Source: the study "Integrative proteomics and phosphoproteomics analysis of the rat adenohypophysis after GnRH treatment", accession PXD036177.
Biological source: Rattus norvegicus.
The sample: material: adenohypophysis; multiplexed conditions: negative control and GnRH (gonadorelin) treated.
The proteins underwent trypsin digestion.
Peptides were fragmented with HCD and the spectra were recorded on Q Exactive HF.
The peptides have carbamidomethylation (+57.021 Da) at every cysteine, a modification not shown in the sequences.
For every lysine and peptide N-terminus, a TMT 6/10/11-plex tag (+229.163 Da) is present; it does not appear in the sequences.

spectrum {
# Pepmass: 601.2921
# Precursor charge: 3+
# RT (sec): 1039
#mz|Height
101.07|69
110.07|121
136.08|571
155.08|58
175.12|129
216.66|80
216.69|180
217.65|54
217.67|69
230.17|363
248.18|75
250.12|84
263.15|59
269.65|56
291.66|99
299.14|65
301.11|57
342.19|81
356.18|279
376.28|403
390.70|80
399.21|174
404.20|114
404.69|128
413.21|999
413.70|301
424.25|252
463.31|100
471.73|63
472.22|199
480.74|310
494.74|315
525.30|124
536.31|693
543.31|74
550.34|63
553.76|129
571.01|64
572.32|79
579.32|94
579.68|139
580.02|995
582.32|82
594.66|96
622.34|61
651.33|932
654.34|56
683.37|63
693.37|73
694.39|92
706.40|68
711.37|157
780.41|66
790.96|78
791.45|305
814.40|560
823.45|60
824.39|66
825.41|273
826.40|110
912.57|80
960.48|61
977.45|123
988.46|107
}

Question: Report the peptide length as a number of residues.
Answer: 11 amino acid residues.

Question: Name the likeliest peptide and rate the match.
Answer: GHTGENYYDCK
Certainty: 99%
Competing matches: none found

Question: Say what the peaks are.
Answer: 110.07: immonium H, 136.08: immonium Y, 230.17: cleaved tag, 263.15: b3++, 291.66: b4++, 301.11: GEN internal, 356.18: b5++, 376.28: y1, 404.20: b6-H2O++, 404.69: b6-NH3++, 413.21: b6++, 424.25: b2, 494.74: b7++, 525.30: b3, 536.31: y2, 582.32: b4, 651.33: y3, 683.37: a5, 711.37: b5, 814.40: y4, 825.41: b6, 977.45: y5

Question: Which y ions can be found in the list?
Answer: y1, y2, y3, y4 and y5.

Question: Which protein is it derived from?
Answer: Zinc finger protein 619 like 1 (Zfp619l1, A0A8I5Y542), residues 328 to 338.

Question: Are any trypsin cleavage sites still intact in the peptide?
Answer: Missed cleavages: none.